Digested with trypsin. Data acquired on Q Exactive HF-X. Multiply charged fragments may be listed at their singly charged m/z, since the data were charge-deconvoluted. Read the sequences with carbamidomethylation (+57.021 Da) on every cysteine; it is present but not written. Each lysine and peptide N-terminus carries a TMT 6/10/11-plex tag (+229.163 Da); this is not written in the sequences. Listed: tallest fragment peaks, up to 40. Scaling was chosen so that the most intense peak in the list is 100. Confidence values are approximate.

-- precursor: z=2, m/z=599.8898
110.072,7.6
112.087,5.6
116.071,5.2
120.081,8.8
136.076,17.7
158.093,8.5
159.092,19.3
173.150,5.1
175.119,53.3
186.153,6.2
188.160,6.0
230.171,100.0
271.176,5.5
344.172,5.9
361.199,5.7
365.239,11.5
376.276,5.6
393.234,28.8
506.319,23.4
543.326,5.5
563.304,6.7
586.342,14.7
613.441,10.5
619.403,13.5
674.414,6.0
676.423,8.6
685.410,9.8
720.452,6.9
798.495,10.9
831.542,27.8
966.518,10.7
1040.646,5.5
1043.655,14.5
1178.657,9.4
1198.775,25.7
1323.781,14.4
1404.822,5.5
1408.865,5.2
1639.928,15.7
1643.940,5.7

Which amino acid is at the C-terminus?
Arginine, written R.

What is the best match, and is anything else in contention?
LQDVLLLR [0.95]

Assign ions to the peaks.
230.171 whole tag
175.119 y1
1198.775 p
586.342 b3
798.495 b5
613.441 y5
685.410 b4
158.093 y1-17
112.087 imm. R-17
271.176 y2-17